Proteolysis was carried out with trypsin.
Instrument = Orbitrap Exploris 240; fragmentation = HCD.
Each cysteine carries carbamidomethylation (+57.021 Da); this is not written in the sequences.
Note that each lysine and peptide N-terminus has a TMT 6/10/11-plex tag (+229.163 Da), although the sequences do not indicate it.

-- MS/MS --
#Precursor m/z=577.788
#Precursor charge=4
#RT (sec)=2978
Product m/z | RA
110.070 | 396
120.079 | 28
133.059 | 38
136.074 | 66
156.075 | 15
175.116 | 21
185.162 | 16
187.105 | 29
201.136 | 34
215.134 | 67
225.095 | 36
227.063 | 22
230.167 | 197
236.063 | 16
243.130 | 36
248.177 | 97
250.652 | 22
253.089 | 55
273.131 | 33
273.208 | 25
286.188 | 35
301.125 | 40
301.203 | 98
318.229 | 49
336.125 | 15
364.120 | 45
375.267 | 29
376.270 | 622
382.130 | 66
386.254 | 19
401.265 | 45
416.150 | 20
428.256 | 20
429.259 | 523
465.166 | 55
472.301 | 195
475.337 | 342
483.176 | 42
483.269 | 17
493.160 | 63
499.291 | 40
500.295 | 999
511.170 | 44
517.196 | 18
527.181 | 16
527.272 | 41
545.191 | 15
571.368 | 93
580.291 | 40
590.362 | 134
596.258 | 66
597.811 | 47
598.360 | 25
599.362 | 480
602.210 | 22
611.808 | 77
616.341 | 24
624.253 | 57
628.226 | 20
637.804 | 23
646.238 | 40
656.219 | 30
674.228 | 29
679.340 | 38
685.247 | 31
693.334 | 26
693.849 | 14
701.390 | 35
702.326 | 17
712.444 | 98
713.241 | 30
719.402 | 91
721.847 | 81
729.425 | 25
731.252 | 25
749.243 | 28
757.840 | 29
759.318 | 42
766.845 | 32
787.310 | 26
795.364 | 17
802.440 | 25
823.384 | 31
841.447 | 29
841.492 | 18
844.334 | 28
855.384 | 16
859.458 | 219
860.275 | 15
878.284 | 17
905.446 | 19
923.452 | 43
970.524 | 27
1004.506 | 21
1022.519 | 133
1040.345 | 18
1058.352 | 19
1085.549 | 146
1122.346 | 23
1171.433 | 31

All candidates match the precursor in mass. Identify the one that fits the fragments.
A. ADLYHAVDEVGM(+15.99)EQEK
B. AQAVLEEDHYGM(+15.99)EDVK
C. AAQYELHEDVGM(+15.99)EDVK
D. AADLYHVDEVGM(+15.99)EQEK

AQAVLEEDHYGM(+15.99)EDVK, listed as B.

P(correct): 99%
Peak assignments: 500.295 (b3), 376.270 (y1), 429.259 (b2), 599.362 (b4), 110.070 (immonium H), 475.337 (y2), 859.458 (y6-CH4SO), 230.167 (cleaved tag), 472.301 (a3), 1085.549 (b8), 590.362 (y3), 1022.519 (y7-CH4SO), 301.203 (b1), 712.444 (b5), 571.368 (a4), 719.402 (y4), 721.847 (b11^2), 611.808 (b9^2), 215.134 (LE-CO internal), 136.074 (immonium Y), 382.130 (EDH internal), 253.089 (DH internal), 364.120 (EDH-H2O internal), 401.265 (a2), 511.170 (EEDH internal), 923.452 (y6), 301.125 (HY internal), 243.130 (LE internal), 225.095 (DH-CO internal), 701.390 (y4-H2O), 273.131 (HY-CO internal), 823.384 (y12-CH4SO^2), 970.524 (b7), 693.334 (b10^2), 802.440 (y5-CH4SO), 273.208 (a1), 416.150 (DHY internal), 905.446 (y6-H2O), 841.492 (b6), 795.364 (b12^2), 483.269 (b3-NH3), 855.384 (y12^2), 545.191 (EDHY internal)